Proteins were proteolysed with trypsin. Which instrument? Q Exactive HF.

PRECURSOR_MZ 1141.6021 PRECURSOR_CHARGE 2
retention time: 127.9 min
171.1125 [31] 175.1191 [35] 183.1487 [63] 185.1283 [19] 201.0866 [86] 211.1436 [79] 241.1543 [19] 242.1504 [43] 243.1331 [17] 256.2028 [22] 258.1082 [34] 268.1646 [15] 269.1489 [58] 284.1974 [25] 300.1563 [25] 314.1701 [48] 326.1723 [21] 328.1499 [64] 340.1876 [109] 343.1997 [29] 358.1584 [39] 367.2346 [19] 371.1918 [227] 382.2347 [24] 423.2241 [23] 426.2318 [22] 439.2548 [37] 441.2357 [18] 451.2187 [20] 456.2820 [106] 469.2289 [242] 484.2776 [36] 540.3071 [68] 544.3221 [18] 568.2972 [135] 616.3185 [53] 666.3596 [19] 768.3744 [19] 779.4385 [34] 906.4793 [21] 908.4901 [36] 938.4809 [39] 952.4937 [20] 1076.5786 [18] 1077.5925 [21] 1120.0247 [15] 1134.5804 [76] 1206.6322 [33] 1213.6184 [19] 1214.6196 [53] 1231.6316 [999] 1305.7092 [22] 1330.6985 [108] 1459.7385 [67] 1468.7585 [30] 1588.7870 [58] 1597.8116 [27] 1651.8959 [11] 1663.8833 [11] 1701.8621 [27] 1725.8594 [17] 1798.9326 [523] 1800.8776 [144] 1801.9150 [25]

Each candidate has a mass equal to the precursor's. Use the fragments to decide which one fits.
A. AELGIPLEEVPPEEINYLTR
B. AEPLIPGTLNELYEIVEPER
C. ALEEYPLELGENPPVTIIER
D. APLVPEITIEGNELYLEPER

A, i.e. AELGIPLEEVPPEEINYLTR.

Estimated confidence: firm, 99%
Peak labels:
1231.6316: y10
1798.9326: y15
469.2289: internal PLEE
371.1918: b4
568.2972: internal PLEEV
340.1876: internal PLE
1330.6985: y11
456.2820: a5
201.0866: b2
211.1436: internal IP
1134.5804: y9
1459.7385: y12
183.1487: internal IP-CO
1588.7870: y13
616.3185: y10(2+)
1214.6196: y10-NH3
314.1701: b3
358.1584: internal EEV
484.2776: b5
908.4901: y7
175.1191: y1
779.4385: y6
171.1125: internal LG
343.1997: a4
1701.8621: y14
284.1974: internal LGI
300.1563: internal ELG
423.2241: internal EVPP
326.1723: internal EVP
952.4937: b9
666.3596: y5
1213.6184: y10-H2O
243.1331: internal EL
268.1646: internal GIP